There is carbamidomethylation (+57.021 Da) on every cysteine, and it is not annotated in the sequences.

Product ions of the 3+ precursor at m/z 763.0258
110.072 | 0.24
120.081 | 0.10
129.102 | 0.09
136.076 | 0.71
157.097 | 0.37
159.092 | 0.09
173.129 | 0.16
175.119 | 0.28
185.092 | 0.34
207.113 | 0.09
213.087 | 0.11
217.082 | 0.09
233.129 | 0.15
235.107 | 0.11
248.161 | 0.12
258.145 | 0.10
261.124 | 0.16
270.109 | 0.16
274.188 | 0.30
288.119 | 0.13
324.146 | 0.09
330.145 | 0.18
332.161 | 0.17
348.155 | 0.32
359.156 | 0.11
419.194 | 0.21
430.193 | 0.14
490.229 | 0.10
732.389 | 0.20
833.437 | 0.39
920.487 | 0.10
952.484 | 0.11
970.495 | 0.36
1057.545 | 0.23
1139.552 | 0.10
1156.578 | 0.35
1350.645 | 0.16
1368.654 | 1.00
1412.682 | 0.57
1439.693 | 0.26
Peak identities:
* 175.119 = y1 +R
* 274.188 = y2 +V
* 732.389 = y6
* 833.437 = y7 +T
* 970.495 = y8 +H
* 1156.578 = y9 +W
* 1368.654 = y11 +PD
* 1439.693 = y12 +A
* 185.092 = b2 +SP
* 348.155 = b3 +Y
* 419.194 = b4 +A
* 490.229 = b5 +A
* 952.484 = y8-H2O
* 1139.552 = y9-NH3
* 1350.645 = y11-H2O
* 330.145 = b3-H2O
* 157.097 = a2
* 207.113 = YA-CO internal
* 213.087 = PD internal
* 217.082 = DT internal
* 233.129 = PY-CO internal
* 235.107 = YA internal
* 261.124 = PY internal
* 270.109 = ADT-H2O internal
* 288.119 = ADT internal
* 324.146 = WH internal
* 332.161 = PYA internal
* 359.156 = AADT internal
* 110.072 = immonium H
* 136.076 = immonium Y
* 159.092 = immonium W
Shortlist: {"SPYAAADTAAPDWHTTEVEVR": "99%"}
Modified residues: none | Elemental formula: C100H147N27O35 | Matched intensity: 82% | Protein: Transcription elongation factor SPT5 (LOC118273716, A0A2H1V6P2) | Residues: 955-975 | Species: Spodoptera frugiperda

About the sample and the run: The study covers Spodoptera frugiperda and Trichoplusia ni. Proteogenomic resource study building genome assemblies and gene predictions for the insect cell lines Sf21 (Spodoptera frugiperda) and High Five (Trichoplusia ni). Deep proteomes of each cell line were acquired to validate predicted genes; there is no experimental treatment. Sample conditions: strain: Sf21; material: cells; extract: tryptic peptides, high pH reversed-phase prefractionated; method: MaxQuant Andromeda peak list, HCD FTMS. The protease here was trypsin. Peaks come from MaxQuant's processed lists, in which most multiply charged fragments are given as 1+.